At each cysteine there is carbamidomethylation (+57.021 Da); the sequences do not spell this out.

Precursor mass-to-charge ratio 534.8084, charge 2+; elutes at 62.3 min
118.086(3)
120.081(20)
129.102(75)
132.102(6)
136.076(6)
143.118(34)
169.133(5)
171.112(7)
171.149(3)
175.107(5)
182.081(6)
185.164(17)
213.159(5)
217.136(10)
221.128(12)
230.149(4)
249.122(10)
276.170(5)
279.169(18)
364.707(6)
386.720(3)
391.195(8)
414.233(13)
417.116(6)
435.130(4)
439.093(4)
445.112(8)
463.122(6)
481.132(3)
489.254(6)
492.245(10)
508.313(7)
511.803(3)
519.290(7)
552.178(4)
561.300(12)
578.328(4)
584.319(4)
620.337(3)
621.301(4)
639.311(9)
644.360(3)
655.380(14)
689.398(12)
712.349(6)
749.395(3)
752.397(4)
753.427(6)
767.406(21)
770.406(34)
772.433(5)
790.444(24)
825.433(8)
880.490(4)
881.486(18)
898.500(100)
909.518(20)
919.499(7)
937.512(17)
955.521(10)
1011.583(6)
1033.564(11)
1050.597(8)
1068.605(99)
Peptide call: GLKDFKTFL (prob. 0.99)
Modifications: none
Calculated monoisotopic mass: 1067.6015 Da
Intensity explained: 63%
Bond coverage: 8 of 8
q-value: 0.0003
Order not fixed by the main ion series: none
Labelled peaks: imm(F) 120.08 | y1 132.10 | a2 143.12 | b2 171.11 | int TF-28 221.13 | int KT 230.15 | int TF 249.12 | int FK 276.17 | y2 279.17 | b7-18^2 386.72 | int KDF 391.20 | b4 414.23 | int DFKT 492.25 | y4 508.31 | int KDFK 519.29 | b5 561.30 | y5 655.38 | b6 689.40 | y6-18 752.40 | y6 770.41 | b7-18 772.43 | b7 790.44 | y7-18 880.49 | y7 898.50 | a8 909.52 | b8-18 919.50 | b8 937.51 | y8 1011.58 | precursor 1068.61

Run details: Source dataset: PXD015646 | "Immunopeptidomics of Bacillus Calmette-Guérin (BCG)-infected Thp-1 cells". The sample: organism: Homo sapiens infected with Mycobacterium bovis BCG; strain: THP-1; material: macrophage-like cells (PMA-differentiated); treatment: infection with BCG-GFP; extract: HLA class I-bound peptides (W6/32 immunoprecipitation); fraction: pooled odd HPLC fractions. Digestion protocol: none (no protease). Run on Orbitrap Fusion Lumos.